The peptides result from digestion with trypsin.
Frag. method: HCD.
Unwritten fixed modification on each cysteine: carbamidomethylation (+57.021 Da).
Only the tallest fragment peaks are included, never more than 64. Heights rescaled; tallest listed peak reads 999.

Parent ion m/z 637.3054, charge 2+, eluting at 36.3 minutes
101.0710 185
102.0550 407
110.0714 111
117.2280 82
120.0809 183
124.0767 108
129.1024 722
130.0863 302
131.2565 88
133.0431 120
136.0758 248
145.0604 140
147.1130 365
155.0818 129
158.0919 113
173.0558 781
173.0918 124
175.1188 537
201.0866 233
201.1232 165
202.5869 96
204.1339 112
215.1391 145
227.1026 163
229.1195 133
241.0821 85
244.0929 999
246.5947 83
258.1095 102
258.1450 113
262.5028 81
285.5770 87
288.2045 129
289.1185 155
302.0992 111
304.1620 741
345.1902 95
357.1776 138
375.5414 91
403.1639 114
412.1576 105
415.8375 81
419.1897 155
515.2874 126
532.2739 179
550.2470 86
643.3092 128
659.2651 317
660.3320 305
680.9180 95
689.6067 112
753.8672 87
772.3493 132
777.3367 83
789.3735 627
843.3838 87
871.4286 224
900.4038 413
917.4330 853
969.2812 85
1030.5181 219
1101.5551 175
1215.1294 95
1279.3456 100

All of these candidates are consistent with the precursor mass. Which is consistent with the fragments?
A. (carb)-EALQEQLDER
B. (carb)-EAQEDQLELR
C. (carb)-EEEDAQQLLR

Candidate A. The b and y ion matches total 12 for A, 6 for B and 5 for C.

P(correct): 99%
Explained peaks: 175.1188 [y1]; 304.1620 [y2]; 419.1897 [y3]; 532.2739 [y4]; 660.3320 [y5]; 789.3735 [y6]; 917.4330 [y7]; 1030.5181 [y8]; 1101.5551 [y9]; 173.0558 [b1]; 244.0929 [b2]; 357.1776 [b3]; 158.0919 [y1-NH3]; 643.3092 [y5-NH3]; 772.3493 [y6-NH3]; 900.4038 [y7-NH3]; 145.0604 [a1]; 201.1232 [int. LD-CO]; 229.1195 [int. LD]; 258.1095 [int. QE]; 101.0710 [immonium Q]; 102.0550 [immonium E]